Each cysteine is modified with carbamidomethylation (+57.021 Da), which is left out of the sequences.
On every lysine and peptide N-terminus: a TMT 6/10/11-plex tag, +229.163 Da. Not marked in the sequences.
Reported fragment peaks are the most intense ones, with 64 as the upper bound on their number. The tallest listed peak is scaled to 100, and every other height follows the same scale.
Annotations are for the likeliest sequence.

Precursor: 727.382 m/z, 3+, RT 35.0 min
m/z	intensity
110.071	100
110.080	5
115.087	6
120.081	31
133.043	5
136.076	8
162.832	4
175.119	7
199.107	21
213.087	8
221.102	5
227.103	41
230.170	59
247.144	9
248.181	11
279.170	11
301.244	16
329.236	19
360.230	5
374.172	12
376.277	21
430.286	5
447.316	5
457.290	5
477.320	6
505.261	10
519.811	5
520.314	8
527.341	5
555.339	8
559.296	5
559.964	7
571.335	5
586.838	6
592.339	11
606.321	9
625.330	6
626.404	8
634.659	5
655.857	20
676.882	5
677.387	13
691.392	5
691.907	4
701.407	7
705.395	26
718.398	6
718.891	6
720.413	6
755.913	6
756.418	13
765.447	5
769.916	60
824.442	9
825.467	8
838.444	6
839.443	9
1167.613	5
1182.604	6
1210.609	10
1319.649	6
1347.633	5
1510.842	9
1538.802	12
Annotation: y2 +FL 279.170, y4 +PE 505.261, b1 +V 329.236, b3 +PE 555.339, b9^2 606.321, b10^2 +V 655.857, b11^2 +V 705.395, b12 +E 1538.802, b12^2 769.916, b13^2 +H 838.444, b5-NH3 765.447, a1 301.244, a3 527.341, int(PE-CO) 199.107, int(PE) 227.103, int(PEF) 374.172, immonium H 110.071, immonium F 120.081, intact tag 230.170
Call: VPEARPNSMVVEHPEFL - 0.98
Molecular formula: C95[13C]4H155N24[15N]O28S
Protein: Gelsolin (GSN, P06396)
Location: 44-60
Taxon: Homo sapiens
Order taken from the database: P2-E3, A4-M9, P14-E15, F16-L17

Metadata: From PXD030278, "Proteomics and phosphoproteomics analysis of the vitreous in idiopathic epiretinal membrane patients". Species: Homo sapiens. Sample details: material: vitreous humor. Peptides were generated by digestion with trypsin. Measured on Orbitrap Exploris 480 (HCD).